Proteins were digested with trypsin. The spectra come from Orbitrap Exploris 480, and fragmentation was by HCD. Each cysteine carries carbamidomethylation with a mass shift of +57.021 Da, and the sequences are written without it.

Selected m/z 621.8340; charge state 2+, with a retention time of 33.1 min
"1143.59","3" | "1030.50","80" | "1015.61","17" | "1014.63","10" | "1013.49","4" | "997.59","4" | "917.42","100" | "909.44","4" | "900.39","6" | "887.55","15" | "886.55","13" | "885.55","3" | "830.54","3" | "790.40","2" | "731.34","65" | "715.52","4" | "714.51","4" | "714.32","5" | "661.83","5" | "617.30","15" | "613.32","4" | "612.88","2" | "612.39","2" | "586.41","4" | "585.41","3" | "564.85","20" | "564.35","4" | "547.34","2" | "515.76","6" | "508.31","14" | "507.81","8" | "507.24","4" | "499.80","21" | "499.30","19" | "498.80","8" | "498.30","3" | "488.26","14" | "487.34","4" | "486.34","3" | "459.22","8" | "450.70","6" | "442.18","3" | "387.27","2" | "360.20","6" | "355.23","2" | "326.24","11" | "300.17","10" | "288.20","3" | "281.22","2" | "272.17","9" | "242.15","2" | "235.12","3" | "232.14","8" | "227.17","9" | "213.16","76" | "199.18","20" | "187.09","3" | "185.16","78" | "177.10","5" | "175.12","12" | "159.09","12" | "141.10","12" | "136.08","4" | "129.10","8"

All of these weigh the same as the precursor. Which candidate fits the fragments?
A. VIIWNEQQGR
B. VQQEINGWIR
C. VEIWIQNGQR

Answer: A
Matching the b and y ions to the spectrum gives 13 for A, 3 for B and 3 for C.

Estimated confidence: confident
Ions assigned: W immonium at 159.09, y1 at 175.12, a2 at 185.16, II-CO internal at 199.18, b2 at 213.16, II internal at 227.17, y2 at 232.14, IW-CO internal at 272.17, IW internal at 300.17, b3 at 326.24, y3 at 360.20, y7-NH3++ at 450.70, y7++ at 459.22, y4 at 488.26, y8-NH3++ at 507.24, y8++ at 515.76, prec-NH3++ at 613.32, y5 at 617.30, y6 at 731.34, y7-NH3 at 900.39, y7 at 917.42, y8 at 1030.50, y9 at 1143.59